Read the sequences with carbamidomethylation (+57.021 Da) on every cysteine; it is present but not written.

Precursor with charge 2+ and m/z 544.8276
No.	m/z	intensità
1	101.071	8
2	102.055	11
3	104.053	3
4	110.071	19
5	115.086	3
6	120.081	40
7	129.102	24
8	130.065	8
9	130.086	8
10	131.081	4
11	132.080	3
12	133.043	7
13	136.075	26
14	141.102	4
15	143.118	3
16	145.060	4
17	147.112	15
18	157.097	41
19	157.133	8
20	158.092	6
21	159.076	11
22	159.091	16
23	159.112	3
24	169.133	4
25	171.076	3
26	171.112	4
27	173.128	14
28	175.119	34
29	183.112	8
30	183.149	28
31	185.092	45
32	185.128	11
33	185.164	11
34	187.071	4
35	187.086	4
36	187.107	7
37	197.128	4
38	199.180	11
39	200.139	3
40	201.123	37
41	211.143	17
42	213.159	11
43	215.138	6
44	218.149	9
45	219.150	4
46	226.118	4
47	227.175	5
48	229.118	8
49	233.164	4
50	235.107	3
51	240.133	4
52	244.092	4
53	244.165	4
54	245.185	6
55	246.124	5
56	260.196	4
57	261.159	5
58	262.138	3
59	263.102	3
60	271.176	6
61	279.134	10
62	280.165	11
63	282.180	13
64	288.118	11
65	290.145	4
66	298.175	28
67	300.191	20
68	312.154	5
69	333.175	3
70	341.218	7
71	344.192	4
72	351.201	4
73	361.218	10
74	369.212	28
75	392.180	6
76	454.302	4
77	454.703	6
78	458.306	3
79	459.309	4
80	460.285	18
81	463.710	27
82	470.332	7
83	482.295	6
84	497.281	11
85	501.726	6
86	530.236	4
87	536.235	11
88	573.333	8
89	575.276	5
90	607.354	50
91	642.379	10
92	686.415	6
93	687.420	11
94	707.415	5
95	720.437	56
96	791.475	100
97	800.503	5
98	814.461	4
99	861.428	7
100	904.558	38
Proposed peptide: SPIALFVSVR
Estimated probability: 99%
Other candidates: none
PTMs: none
Molecular formula: C51H85N13O13
Calculated mass: 1087.6390 Da
Precursor error: +1.5 ppm
Bonds covered: 7 of 9
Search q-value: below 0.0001
Source protein: Uncharacterized protein LOC116308077 (LOC116308077, A0A6P8J941)
Position in protein: 903-912
Residues the ladder does not order: S1-P2, S8-V9
Interpreted peaks: 791.48 (y7); 720.44 (y6); 607.35 (y5); 185.09 (b2); 157.10 (a2); 120.08 (Imm-F); 904.56 (y8); 175.12 (y1); 183.15 (PI-CO internal); 298.18 (b3); 369.21 (b4); 460.29 (y4); 211.14 (PI internal); 282.18 (PIA internal); 280.17 (b3-H2O); 185.13 (IA internal); 361.22 (y3); 157.13 (IA-CO internal); 341.22 (a4); 187.11 (VS internal); 158.09 (y1-NH3); 482.30 (b5); 261.16 (LF internal); 344.19 (y3-NH3); 233.16 (LF-CO internal); 351.20 (b4-H2O); 454.30 (a5); 159.11 (VS-CO internal)

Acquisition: Source organism: Actinia fragacea. Conditions of this sample: material: nematocysts; extract: SDT buffer protein extract, trypsin digest. Protease for the digest: trypsin. The peptides were measured on Q Exactive HF.